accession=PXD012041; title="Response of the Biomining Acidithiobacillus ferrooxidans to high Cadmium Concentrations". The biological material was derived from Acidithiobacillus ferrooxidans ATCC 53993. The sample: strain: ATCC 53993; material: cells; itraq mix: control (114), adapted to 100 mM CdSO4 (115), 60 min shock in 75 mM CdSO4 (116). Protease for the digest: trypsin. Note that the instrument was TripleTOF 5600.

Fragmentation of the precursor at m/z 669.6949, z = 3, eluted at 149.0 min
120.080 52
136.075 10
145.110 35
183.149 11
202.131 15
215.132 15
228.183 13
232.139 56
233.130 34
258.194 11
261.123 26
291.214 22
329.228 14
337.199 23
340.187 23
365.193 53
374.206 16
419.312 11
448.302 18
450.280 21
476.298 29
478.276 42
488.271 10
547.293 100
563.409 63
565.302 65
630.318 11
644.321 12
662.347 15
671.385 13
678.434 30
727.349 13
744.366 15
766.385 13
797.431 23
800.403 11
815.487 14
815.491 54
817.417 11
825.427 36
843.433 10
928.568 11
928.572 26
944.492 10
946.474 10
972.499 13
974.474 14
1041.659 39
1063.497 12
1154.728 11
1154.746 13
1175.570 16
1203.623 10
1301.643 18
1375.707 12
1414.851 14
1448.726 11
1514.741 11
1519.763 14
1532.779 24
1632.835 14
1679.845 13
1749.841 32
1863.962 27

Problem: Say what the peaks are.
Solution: 232.139 is y2+ | 547.293 is y5+ | 817.417 is y7+ | 766.385 is y13++ | 258.194 is b1+ | 329.228 is b2+ | 476.298 is b3+ | 815.487 is b6+ | 928.568 is b7+ | 800.403 is y7-NH3+ | 1175.570 is y10-NH3+ | 1514.741 is y13-NH3+ | 448.302 is a3+ | 340.187 is int. PLE | 120.080 is imm. F | 145.110 is intact tag

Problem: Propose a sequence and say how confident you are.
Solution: {"[iTRAQ4plex]-IAFPLELFDRNVTDGR": "99%"}

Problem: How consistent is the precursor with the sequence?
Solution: The calculated value is m/z 669.6975, and the resulting error is -3.9 ppm.